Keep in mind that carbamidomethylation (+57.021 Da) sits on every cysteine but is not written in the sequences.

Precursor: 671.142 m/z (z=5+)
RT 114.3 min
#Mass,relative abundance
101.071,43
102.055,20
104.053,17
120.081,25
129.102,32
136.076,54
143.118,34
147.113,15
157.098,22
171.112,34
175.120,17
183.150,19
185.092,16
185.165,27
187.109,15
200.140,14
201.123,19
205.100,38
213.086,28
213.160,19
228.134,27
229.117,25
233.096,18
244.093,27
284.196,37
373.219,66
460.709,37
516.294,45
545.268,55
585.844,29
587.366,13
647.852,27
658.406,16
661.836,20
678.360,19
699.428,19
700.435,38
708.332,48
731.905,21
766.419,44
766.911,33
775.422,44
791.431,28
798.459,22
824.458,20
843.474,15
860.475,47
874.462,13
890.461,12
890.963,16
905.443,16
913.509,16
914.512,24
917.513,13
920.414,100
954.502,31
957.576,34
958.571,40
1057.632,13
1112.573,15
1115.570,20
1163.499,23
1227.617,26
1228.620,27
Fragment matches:
- imm Q, 101.071
- imm E, 102.055
- imm M, 104.053
- imm Y, 136.076
- y1, 175.120
- int IGL, 284.196
- y3, 373.219
- y8²⁺, 460.709
- y5, 545.268
- y6, 708.332
- b15²⁺, 731.905
- b16-H2O²⁺, 766.419
- b16²⁺, 775.422
- b18²⁺, 860.475
- b9, 874.462
- y8, 920.414
- y10, 1163.499
Plausible peptides:
1. MPAVHGAPIHIGLPASIGIENLDQPDYGDPTR [90%]
Molecular formula: C148H231N41O46S | Monoisotopic mass: 3350.6718 Da | Matched intensity: 38% | Bonds covered: 10 of 31 | Precursor neutral mass: 3350.674 Da | Stretches of unproven order: M1-I9, H10-A15, I17-G18, I19-L22, D23-Q24, P25-D26, G28-D29, P30-T31

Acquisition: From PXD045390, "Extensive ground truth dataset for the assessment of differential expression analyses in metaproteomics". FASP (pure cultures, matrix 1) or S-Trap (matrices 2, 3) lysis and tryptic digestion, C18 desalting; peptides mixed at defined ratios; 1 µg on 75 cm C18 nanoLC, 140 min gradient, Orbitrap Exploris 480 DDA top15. The digestion used trypsin. The instrument was Orbitrap Exploris 480, and the fragmentation method was HCD.